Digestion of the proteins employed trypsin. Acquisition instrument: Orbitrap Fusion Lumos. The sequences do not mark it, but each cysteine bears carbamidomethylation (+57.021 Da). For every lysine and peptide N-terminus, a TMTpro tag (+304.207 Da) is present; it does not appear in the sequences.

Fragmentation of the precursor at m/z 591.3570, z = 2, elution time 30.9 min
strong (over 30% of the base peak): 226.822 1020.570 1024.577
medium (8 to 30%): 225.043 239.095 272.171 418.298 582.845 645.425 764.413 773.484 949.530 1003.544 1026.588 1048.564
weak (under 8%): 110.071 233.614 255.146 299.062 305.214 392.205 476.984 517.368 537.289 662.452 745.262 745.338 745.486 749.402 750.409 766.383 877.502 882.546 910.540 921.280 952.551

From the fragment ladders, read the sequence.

The precursor m/z of 591.3570 at charge 2+ translates to a neutral mass of 1180.699 Da.

y ladder, starting at 19.018 for water plus a proton, read from the C-terminus:
y2 272.171: +253.153 = a gap (could be P + R, in either order)
y4 537.289: +265.118 = a gap (could be H + Q, in either order)
y6 764.413: +227.124 = a gap (could be A + R, or L/I + N, or Q + V, in either order)
Between the last y ion and the whole peptide (MH+): 417.29 = L/I with the terminal +304.21

b series (read from the N-terminus; start 1.007, a proton):
b1 418.298: +417.291 = L/I with the terminal +304.21
b2 517.368: +99.070 = V
b3 645.425: +128.057 = Q
b4 773.484: +128.059 = Q
b5 910.540: +137.056 = H
From the final b ion to the full peptide (MH+, water subtracted): 253.16 = a gap (could be P + R, in either order)

Result: LVQQH[253.153], incomplete where a mass is shown. L is written for L/I.

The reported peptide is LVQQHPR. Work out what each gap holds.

253.153: PR, 253.154 by calculation
The peptide's calculated mass is 1180.700 Da.

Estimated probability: 99%
Labelled peaks:
| m/z | ion |
|---|---|
| 272.171 | y2+ |
| 537.289 | y4+ |
| 764.413 | y6+ |
| 418.298 | b1+ |
| 517.368 | b2+ |
| 645.425 | b3+ |
| 773.484 | b4+ |
| 910.540 | b5+ |
| 255.146 | y2-NH3+ |
| 392.205 | y3-NH3+ |
| 745.486 | a4+ |
| 882.546 | a5+ |
| 582.845 | precursor-NH3++ |
| 110.071 | imm(H) |
| 305.214 | intact tag |